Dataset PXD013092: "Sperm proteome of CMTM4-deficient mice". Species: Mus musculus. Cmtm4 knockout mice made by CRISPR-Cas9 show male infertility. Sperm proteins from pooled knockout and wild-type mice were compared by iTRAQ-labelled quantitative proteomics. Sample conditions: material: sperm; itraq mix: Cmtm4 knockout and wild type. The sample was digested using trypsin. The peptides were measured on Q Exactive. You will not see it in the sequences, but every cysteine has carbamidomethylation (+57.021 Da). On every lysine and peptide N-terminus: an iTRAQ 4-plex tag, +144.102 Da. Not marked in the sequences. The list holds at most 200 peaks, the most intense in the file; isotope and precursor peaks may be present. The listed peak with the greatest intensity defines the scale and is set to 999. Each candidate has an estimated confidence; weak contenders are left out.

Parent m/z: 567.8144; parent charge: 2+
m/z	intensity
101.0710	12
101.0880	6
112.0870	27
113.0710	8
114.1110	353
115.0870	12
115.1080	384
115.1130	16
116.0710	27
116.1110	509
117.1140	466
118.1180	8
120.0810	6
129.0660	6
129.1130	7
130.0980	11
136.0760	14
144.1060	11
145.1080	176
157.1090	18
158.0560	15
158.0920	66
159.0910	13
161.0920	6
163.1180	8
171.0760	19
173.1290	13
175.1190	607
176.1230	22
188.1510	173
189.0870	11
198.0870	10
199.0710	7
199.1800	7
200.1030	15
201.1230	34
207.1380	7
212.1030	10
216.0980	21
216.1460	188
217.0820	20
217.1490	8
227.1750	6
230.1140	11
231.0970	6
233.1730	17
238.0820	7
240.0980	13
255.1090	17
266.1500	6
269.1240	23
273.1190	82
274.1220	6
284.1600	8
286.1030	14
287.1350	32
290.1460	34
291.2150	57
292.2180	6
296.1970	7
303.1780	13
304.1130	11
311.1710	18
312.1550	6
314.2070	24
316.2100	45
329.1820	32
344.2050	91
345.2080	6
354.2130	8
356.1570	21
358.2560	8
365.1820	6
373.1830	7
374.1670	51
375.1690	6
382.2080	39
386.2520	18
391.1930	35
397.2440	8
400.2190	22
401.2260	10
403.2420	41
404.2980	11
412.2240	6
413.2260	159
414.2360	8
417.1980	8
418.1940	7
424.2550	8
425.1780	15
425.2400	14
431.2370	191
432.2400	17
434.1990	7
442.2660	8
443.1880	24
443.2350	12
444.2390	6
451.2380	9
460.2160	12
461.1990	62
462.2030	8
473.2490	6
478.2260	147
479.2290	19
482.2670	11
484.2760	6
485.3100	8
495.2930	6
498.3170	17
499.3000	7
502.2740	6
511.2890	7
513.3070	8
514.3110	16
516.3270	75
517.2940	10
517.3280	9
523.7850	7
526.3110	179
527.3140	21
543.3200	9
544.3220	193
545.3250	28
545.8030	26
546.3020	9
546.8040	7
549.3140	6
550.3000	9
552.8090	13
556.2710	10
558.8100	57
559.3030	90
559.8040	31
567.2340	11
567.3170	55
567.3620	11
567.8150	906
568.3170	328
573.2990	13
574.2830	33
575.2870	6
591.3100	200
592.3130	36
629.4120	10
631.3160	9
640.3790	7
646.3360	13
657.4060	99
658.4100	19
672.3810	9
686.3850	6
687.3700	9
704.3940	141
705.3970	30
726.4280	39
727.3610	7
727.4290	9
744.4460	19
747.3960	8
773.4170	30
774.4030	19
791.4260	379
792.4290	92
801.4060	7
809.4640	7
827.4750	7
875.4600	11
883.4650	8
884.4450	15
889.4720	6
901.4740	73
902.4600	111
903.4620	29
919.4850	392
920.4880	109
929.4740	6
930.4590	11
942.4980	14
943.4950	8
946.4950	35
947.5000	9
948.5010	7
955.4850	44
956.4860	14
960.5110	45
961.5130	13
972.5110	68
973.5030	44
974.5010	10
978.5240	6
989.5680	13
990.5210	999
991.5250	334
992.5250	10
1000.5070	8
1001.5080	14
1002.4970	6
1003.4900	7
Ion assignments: {"175.1190": "y1 +R", "290.1460": "y2 +D", "391.1930": "y3 +T", "478.2260": "y4 +S", "591.3100": "y5 +L", "704.3940": "y6 +L", "791.4260": "y7 +S", "919.4850": "y8 +Q", "216.1460": "b1 +A", "344.2050": "b2 +Q", "431.2370": "b3 +S", "544.3220": "b4 +L", "657.4060": "b5 +L", "960.5110": "b8 +STD", "157.1090": "y1-H2O", "158.0920": "y1-NH3", "273.1190": "y2-NH3", "373.1830": "y3-H2O", "374.1670": "y3-NH3", "460.2160": "y4-H2O", "461.1990": "y4-NH3", "573.2990": "y5-H2O", "574.2830": "y5-NH3", "686.3850": "y6-H2O", "687.3700": "y6-NH3", "773.4170": "y7-H2O", "774.4030": "y7-NH3", "901.4740": "y8-H2O", "902.4600": "y8-NH3", "451.2380": "y8-H2O 2+", "413.2260": "b3-H2O", "526.3110": "b4-H2O", "640.3790": "b5-NH3", "726.4280": "b6-H2O", "827.4750": "b7-H2O", "942.4980": "b8-H2O", "188.1510": "a1", "316.2100": "a2", "403.2420": "a3", "516.3270": "a4", "629.4120": "a5", "558.8100": "prec-H2O 2+", "559.3030": "prec-NH3 2+", "567.8150": "prec 2+", "161.0920": "internal-ST-CO", "171.0760": "internal-ST-H2O", "173.1290": "internal-SL-CO", "189.0870": "internal-ST", "198.0870": "internal-QS-H2O", "199.0710": "internal-TD-H2O", "199.1800": "internal-LL-CO", "201.1230": "internal-SL", "216.0980": "internal-QS", "217.0820": "internal-TD", "227.1750": "internal-LL", "286.1030": "internal-STD-H2O", "296.1970": "internal-SLL-H2O", "304.1130": "internal-STD", "311.1710": "internal-QSL-H2O", "314.2070": "internal-SLL", "329.1820": "internal-QSL", "417.1980": "internal-LSTD", "442.2660": "internal-QSLL", "101.0710": "imm(Q)", "112.0870": "imm(R-NH3)", "129.1130": "imm(R)", "145.1080": "tag ion", "114.1110": "reporter ion", "115.1080": "reporter ion", "115.1130": "reporter ion", "116.1110": "reporter ion", "117.1140": "reporter ion", "118.1180": "reporter ion M+1", "176.1230": "y1 M+1", "217.1490": "b1 M+1", "274.1220": "y2-NH3 M+1", "345.2080": "b2 M+1", "375.1690": "y3-NH3 M+1", "432.2400": "b3 M+1", "462.2030": "y4-NH3 M+1", "479.2290": "y4 M+1", "517.3280": "a4 M+1", "527.3140": "b4-H2O M+1", "545.3250": "b4 M+1", "559.8040": "prec-NH3 2+ M+1", "568.3170": "prec 2+ M+1", "575.2870": "y5-NH3 M+1", "592.3130": "y5 M+1", "658.4100": "b5 M+1", "705.3970": "y6 M+1", "727.4290": "b6-H2O M+1", "792.4290": "y7 M+1", "903.4620": "y8-NH3 M+1", "920.4880": "y8 M+1", "943.4950": "b8-H2O M+1", "961.5130": "b8 M+1"}
Peptide: AQSLLSTDR - firm
Precursor error: -1.8 ppm | Matched intensity: 75% | Cleavages seen: 8 of 8 | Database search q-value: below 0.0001 | Protein match: 26S proteasome non-ATPase regulatory subunit 11 (Psmd11, Q8BG32) | Location: 12-20 | Species: Mus musculus